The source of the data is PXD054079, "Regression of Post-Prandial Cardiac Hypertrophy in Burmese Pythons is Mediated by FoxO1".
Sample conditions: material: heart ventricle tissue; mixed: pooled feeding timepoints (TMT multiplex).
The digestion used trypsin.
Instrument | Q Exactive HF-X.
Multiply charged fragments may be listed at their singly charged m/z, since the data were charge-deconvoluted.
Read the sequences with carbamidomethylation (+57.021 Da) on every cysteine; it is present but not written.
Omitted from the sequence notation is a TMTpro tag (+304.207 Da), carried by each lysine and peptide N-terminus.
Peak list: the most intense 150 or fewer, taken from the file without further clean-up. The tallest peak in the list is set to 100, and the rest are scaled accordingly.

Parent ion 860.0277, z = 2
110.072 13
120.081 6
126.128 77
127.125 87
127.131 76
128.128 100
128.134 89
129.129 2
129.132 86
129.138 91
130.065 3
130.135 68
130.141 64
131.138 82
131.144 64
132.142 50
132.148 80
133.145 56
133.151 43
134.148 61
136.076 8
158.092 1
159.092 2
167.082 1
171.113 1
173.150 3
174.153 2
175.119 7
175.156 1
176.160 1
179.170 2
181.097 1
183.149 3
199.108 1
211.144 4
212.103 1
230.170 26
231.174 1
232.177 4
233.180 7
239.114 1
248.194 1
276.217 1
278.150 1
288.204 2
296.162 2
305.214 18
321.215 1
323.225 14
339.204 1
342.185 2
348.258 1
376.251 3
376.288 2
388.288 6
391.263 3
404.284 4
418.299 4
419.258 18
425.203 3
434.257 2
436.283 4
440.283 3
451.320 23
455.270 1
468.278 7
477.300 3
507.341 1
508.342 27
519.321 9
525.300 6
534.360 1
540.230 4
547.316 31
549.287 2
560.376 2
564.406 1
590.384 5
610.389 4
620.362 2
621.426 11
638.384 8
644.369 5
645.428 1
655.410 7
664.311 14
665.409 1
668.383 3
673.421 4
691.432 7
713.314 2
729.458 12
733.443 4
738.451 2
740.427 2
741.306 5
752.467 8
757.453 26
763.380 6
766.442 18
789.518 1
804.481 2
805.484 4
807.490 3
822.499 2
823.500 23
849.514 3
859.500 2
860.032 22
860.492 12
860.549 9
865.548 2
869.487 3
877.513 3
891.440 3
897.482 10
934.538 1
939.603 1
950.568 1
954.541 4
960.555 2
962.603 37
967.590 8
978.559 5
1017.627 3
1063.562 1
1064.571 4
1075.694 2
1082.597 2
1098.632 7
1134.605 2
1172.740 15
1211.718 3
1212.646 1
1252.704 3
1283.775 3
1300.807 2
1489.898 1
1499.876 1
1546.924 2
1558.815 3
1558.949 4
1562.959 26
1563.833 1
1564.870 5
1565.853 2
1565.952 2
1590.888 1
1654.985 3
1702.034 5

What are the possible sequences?
* NQPLPLMLGK 0.99

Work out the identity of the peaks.
126.13 (reporter ion); 127.13 (reporter ion); 127.13 (reporter ion); 128.13 (reporter ion); 128.13 (reporter ion); 129.13 (reporter ion); 129.13 (reporter ion); 129.14 (reporter ion); 130.14 (reporter ion); 130.14 (reporter ion); 131.14 (reporter ion); 131.14 (reporter ion); 132.14 (reporter ion); 132.15 (reporter ion); 133.15 (reporter ion); 133.15 (reporter ion); 134.15 (reporter ion); 305.21 (whole tag); 339.20 (internal QPL); 342.19 (internal PLM); 391.26 (a1); 419.26 (b1); 451.32 (y1); 455.27 (internal LPLM); 508.34 (y2); 519.32 (a2); 547.32 (b2); 621.43 (y3); 644.37 (b3); 665.41 (internal PLPLML); 729.46 (a4); 740.43 (b4-NH3); 752.47 (y4); 757.45 (b4); 860.03 (precursor 2+); 865.55 (y5); 950.57 (b6-NH3); 962.60 (y6); 967.59 (b6); 1075.69 (y7); 1098.63 (b7); 1172.74 (y8); 1211.72 (b8); 1283.78 (y9-NH3); 1300.81 (y9)

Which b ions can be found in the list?
b1, b2, b3, b4, b6, b7 and b8.

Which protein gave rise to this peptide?
ATPase family AAA domain-containing protein 3A (ATAD3A, A0A9F5ILT0), residues 414 to 423.

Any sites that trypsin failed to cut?
Missed cleavages: none.

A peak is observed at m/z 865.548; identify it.
Peak at m/z 865.548, assigned y5: the last 5 residues (LMLGK), charge 1+.